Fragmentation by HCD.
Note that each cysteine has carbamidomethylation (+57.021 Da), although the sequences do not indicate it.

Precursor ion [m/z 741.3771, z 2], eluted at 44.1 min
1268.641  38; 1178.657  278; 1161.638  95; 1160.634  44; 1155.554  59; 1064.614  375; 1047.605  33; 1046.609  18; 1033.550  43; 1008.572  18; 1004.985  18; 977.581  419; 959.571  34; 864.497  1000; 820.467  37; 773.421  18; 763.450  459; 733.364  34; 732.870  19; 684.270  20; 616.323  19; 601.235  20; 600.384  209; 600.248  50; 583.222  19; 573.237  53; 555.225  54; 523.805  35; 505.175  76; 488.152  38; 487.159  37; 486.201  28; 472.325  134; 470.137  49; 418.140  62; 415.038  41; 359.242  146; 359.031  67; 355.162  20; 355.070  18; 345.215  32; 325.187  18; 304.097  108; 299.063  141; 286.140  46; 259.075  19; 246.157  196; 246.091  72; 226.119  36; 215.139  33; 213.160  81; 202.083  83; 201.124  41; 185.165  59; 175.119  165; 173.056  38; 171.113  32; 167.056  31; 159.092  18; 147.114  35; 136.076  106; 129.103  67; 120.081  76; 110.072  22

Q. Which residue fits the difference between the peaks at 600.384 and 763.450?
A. Here the gap is 163.066, a match for tyrosine (Y) with its residue mass of 163.063.

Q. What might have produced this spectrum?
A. DGMNSLTYQLLAR - 0.99

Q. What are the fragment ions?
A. 136.076: imm Y | 173.056: b2 | 175.119: y1 | 201.124: internal SL | 202.083: internal NS | 215.139: internal LT | 246.091: internal MN | 246.157: y2 | 304.097: b3 | 359.242: y3 | 418.140: b4 | 472.325: y4 | 487.159: b5-H2O | 505.175: b5 | 523.805: y9-H2O++ | 600.248: b6-H2O | 600.384: y5 | 601.235: b6-NH3 | 732.870: parent-NH3++ | 763.450: y6 | 864.497: y7 | 959.571: y8-H2O | 977.581: y8 | 1046.609: y9-H2O | 1064.614: y9 | 1161.638: y10-NH3 | 1178.657: y10

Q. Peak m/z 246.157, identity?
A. m/z: 246.157 | Ion: y2 | Description: the last 2 residues (AR), charge 1+

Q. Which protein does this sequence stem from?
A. Beta-1,4-galactosyltransferase 3 (B4GALT3, O60512), residues 317 to 329.

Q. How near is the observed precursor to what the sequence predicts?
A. +3.5 ppm, based on a calculated m/z of 741.3745.

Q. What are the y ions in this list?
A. y1, y2, y3, y4, y5, y6, y7, y8, y9 and y10.